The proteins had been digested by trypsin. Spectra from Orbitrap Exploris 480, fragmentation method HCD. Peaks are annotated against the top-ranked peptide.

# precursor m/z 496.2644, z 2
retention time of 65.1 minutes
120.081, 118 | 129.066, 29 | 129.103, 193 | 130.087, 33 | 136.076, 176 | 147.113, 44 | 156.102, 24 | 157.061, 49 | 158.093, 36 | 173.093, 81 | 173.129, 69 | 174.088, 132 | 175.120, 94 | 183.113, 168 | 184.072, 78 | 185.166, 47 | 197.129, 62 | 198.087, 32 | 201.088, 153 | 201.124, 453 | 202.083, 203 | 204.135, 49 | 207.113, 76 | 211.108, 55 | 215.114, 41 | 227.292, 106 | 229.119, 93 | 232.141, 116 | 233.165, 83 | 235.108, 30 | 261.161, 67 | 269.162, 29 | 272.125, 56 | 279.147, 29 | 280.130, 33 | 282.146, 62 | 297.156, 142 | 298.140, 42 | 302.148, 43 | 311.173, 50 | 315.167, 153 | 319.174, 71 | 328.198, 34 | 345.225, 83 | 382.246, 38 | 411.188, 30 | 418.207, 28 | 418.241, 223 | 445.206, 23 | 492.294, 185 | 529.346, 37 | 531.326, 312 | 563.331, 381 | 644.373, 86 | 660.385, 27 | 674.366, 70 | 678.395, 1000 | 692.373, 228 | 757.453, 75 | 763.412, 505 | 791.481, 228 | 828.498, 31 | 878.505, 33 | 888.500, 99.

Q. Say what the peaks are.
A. 175.120 y(1) +R; 232.141 y(2) +G; 345.225 y(3) +L; 492.294 y(4) +F; 563.331 y(5) +A; 692.373 y(6) +E; 763.412 y(7) +A; 229.119 b(2) +EV; 158.093 y(1)-NH3; 215.114 y(2)-NH3; 328.198 y(3)-NH3; 674.366 y(6)-H2O; 211.108 b(2)-H2O; 282.146 b(3)-H2O; 411.188 b(4)-H2O; 201.124 a(2); 272.125 int AEA; 120.081 imm(F)

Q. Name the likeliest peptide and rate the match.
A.
  EVAEAFLGR: 99%

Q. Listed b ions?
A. b2.

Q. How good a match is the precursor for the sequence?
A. Computed m/z 496.2640, giving +0.8 ppm error.

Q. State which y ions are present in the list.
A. y1, y2, y3, y4, y5, y6 and y7.